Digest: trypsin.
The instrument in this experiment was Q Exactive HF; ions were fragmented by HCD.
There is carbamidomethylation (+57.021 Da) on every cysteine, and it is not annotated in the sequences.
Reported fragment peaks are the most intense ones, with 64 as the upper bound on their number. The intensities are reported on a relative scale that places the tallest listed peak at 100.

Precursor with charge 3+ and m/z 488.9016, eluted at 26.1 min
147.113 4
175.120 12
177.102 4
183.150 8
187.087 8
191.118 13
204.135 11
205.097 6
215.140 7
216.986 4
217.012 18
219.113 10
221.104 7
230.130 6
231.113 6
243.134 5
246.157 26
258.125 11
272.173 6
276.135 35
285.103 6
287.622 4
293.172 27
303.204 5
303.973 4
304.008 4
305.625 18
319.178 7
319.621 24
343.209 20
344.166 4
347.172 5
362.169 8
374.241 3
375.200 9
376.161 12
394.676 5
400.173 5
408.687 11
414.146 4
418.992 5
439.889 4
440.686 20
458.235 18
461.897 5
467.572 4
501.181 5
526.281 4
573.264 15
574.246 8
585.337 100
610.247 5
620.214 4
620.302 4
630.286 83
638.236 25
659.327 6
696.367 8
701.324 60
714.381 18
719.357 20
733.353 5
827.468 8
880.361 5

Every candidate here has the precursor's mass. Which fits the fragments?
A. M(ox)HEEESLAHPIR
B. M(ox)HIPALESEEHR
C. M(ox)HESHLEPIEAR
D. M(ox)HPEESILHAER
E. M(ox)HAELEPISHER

Answer: C, M(ox)HESHLEPIEAR.

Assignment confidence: 99%
Explained peaks:
175.120	y(1)
246.157	y(2)
375.200	y(3)
585.337	y(5)
293.172	y(5)^2+
714.381	y(6)
827.468	y(7)
526.281	y(9)^2+
659.327	y(11)^2+
439.889	y(11)^3+
285.103	b(2)
414.146	b(3)
501.181	b(4)
638.236	b(5)
319.621	b(5)^2+
376.161	b(6)^2+
880.361	b(7)
440.686	b(7)^2+
696.367	y(6)-H2O
221.104	b(2)-CH4SO
467.572	p-CH4SO^3+